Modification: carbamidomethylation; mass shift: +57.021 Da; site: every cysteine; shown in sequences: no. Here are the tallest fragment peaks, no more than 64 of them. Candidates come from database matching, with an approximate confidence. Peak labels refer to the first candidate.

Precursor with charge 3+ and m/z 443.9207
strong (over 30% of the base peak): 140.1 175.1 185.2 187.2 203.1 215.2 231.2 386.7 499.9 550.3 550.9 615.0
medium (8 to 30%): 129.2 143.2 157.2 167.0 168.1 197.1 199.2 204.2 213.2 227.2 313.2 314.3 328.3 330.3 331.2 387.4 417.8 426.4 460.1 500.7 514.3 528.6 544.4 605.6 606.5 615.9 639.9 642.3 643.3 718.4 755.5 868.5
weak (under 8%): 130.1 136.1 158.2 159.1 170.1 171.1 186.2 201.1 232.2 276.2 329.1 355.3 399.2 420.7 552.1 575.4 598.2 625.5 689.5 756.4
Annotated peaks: y1 = 175.1; y2 = 331.2; y3 = 460.1; y5++ = 330.3; y6++ = 386.7; y8++ = 499.9; y9++ = 550.3; y10++ = 615.0; b2 = 231.2; y2-H2O = 313.2; y4-NH3 = 514.3; b2-H2O = 213.2; a2 = 203.1; y2-NH3 or b3-H2O = 314.3
Rank 1: TETLLLQAERR
Reliability: 0.99
Molecular formula: C56H100N18O19
Precursor error: -0.7 ppm
Backbone bonds with an ion: 8 of 10
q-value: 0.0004
Protein: NELL2-interacting cell ontogeny regulator 1 (NICOL1, Q5BLP8)
Taxon: Homo sapiens
Neutral mass: 1328.740 Da
Residues the ladder does not order: Q7-A8

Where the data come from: Derived from Homo sapiens. Cleaved with trypsin. The instrument used was Orbitrap Fusion. Fragment tolerance: 0.5 m/z.